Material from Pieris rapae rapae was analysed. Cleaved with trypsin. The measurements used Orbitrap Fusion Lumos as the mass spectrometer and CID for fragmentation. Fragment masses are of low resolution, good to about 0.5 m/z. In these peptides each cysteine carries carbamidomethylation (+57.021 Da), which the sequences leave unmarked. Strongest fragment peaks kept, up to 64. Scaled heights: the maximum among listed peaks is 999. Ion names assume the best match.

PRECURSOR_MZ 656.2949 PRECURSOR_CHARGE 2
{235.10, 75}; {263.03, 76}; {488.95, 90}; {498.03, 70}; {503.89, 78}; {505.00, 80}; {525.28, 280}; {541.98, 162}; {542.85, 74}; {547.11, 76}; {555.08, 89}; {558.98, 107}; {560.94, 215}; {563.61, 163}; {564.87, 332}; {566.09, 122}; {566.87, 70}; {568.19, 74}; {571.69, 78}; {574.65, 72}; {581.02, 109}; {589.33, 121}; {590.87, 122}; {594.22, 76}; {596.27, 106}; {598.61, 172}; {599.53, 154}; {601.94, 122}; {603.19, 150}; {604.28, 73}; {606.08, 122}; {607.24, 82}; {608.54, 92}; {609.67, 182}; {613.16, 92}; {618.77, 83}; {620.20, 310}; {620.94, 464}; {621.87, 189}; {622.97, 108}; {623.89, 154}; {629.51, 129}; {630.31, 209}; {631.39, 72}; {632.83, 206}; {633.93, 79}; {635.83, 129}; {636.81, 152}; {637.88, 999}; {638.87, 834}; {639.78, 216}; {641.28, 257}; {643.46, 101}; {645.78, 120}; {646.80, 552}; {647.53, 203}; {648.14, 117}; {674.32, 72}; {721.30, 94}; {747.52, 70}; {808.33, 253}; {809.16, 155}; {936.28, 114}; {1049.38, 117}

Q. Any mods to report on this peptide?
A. No.

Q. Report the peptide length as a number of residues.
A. The peptide has 12 residues.

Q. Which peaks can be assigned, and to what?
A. b2 = 263.03; b4 = 503.89; y10^2 = 525.28; y5-H2O = 547.11; b5 = 560.94; y5 = 564.87; precursor-H2O^2 = 646.80; b6 = 648.14; y8 = 808.33; y8 13C = 809.16; y9 = 936.28; y10 = 1049.38

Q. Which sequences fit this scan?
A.
1. MMLQGSVGCNSK, 99%